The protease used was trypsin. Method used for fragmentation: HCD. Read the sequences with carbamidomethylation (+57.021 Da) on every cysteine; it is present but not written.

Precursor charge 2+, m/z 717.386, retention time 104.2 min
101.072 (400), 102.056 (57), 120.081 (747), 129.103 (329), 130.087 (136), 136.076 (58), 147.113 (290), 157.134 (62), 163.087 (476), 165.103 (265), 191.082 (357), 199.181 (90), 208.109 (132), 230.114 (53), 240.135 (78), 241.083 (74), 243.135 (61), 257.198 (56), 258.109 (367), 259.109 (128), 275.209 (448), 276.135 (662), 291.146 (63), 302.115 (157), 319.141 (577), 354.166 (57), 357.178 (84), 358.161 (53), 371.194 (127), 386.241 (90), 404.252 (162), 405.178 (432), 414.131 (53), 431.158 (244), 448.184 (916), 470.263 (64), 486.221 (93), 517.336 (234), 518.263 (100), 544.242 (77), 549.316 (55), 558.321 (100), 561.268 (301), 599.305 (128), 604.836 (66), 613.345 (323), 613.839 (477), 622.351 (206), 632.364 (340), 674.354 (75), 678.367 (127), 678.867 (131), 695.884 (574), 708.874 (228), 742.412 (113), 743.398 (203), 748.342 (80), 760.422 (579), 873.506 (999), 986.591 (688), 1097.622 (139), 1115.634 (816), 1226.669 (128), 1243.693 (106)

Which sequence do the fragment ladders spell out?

For the precursor at m/z 717.386 in charge state 2+, the neutral mass is 1432.757 Da.

With water plus a proton (19.018) as the starting point, the y ladder from the C-terminus reads:
y1 147.113: +128.095 = K
y2 275.209: +128.096 = K
y3 404.252: +129.043 = E
y4 517.336: +113.084 = L/I
y5 632.364: +115.028 = D
y6 760.422: +128.058 = Q
y7 873.506: +113.084 = L/I
y8 986.591: +113.085 = L/I
y9 1115.634: +129.043 = E
y10 1243.693: +128.059 = Q
Remainder from the last y ion to MH+: 190.07 = F with the terminal +43.01

Stepping through the b ions from the N-terminus, beginning from a proton (1.007):
b1 191.082: +190.075 = F with the terminal +43.01
b2 319.141: +128.059 = Q
b3 448.184: +129.043 = E
b4 561.268: +113.084 = L/I
b5 674.354: +113.086 = L/I

Peptide match [Carbamyl]-FQELLQDLEKK; calc. mass 1432.756 Da. Note that the steps do not separate L from I.

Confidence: 99%
Fragment annotation: 873.506 [y7] | 448.184 [b3] | 1115.634 [y9] | 120.081 [imm F] | 986.591 [y8] | 760.422 [y6] | 319.141 [b2] | 613.839 [y10-NH3^2+] | 163.087 [a1] | 275.209 [y2] | 101.072 [imm Q] | 258.109 [int. QE] | 191.082 [b1] | 632.364 [y5] | 129.103 [y1-H2O] | 613.345 [y10-H2O^2+] | 561.268 [b4] | 147.113 [y1] | 431.158 [b3-NH3] | 517.336 [y4] | 708.874 [prec-NH3^2+] | 622.351 [y10^2+] | 743.398 [y6-NH3] | 404.252 [y3] | 302.115 [b2-NH3] | 1097.622 [y9-H2O] | 130.087 [y1-NH3] | 1226.669 [y10-NH3] | 371.194 [int. QEL] | 742.412 [y6-H2O] | 1243.693 [y10] | 558.321 [y9^2+] | 486.221 [int. QDLE] | 386.241 [y3-H2O] | 357.178 [int. LQD] | 544.242 [b4-NH3] | 674.354 [b5] | 470.263 [int. LLQD] | 291.146 [a2] | 243.135 [int. EL] | 102.056 [imm E] | 257.198 [y2-H2O] | 549.316 [y9-H2O^2+] | 358.161 [int. DLE] | 230.114 [int. QE-CO]